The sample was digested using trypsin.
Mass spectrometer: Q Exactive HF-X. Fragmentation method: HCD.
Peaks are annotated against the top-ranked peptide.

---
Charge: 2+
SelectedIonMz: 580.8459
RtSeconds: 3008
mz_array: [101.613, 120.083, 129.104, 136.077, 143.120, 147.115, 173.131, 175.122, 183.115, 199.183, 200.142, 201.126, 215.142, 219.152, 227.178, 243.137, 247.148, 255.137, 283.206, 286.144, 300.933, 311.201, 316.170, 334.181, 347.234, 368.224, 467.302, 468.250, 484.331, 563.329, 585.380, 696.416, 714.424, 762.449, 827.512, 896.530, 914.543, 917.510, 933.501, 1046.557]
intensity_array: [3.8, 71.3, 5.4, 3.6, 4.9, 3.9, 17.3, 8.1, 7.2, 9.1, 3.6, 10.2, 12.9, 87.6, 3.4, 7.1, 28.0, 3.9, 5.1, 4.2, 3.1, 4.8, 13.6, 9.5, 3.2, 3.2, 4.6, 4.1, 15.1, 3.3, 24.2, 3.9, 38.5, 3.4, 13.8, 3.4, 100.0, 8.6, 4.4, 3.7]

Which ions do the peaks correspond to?
914.543 = y8, 219.152 = a2, 120.083 = Imm-F, 714.424 = y6, 247.148 = b2, 585.380 = y5, 173.131 = int(SI-CO), 484.331 = y4, 827.512 = y7, 316.170 = b3-H2O, 215.142 = int(IE-CO), 201.126 = int(SI), 334.181 = b3, 175.122 = y1, 183.115 = int(SI-H2O), 243.137 = int(IE), 467.302 = y4-NH3, 696.416 = y6-H2O, 896.530 = y8-H2O

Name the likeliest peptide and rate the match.
FVSIETPIVR
Assignment confidence: 0.99
Competing matches: none in contention

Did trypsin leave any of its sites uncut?
There are none.

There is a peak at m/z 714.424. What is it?
Peak at m/z 714.424, assigned y6: the last 6 residues (ETPIVR), charge 1+.

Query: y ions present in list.
y1, y4, y5, y6, y7 and y8.

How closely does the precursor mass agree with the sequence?
The error is +14.8 ppm relative to the theoretical m/z of 580.8373.